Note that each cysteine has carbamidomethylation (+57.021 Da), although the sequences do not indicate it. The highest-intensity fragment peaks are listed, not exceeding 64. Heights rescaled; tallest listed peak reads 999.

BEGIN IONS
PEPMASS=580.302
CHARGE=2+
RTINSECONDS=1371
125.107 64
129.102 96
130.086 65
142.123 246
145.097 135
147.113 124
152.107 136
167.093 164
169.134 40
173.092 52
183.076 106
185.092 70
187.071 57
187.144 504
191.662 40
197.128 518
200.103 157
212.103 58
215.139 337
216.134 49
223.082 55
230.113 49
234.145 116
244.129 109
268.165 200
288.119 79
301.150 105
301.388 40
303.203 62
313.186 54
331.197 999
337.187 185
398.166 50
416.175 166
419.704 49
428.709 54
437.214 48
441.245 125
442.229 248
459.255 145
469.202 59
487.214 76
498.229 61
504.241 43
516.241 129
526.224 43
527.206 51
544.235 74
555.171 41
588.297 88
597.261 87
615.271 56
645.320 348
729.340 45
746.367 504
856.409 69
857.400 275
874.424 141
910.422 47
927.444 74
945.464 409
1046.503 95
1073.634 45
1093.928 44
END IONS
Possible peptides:
- LTAQTGEQPSK (0.99)
Molecular formula: C48H82N14O19
Explained intensity: 75%
Bonds covered: 10 of 10
Protein: Protein 4.2 (EPB42, P16452)
Protein positions: 61-71
Taxon: Homo sapiens
Measured neutral mass: 1158.589 Da
Residues whose order the peaks leave open: none
Peak labels: y3 at 331.197, b2-H2O at 197.128, a2 at 187.144, y7 at 746.367, y9 at 945.464, y6 at 645.320, b2 at 215.139, y8-NH3 at 857.400, y4-NH3 at 442.229, b3-H2O at 268.165, int(QTGE) at 416.175, int(AQ) at 200.103, y4 at 459.255, y8 at 874.424, int(TA-CO) at 145.097, y4-H2O at 441.245, y1 at 147.113, y2 at 234.145, int(TAQ) at 301.150, y1-H2O at 129.102, y10 at 1046.503, y5 at 588.297, int(TGE) at 288.119, y9-H2O at 927.444, int(PS) at 185.092, y8-H2O at 856.409, y1-NH3 at 130.086, int(QT-H2O) at 212.103, int(GE) at 187.071, y8-H2O^2 at 428.709, y3-H2O at 313.186, int(TA) at 173.092, int(QT) at 230.113, y2-H2O at 216.134, y7-NH3 at 729.340

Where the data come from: Sample: Homo sapiens. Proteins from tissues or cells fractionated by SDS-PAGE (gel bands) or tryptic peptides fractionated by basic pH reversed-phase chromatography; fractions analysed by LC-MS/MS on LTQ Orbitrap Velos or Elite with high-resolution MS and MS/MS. Conditions of this sample: clinical group: histologically normal; time: fetal; material: placenta; extract: basic reversed-phase peptide fractionation; method: basic reversed-phase fractionation, LTQ Orbitrap Elite; fraction: 05. Fragmentation by HCD.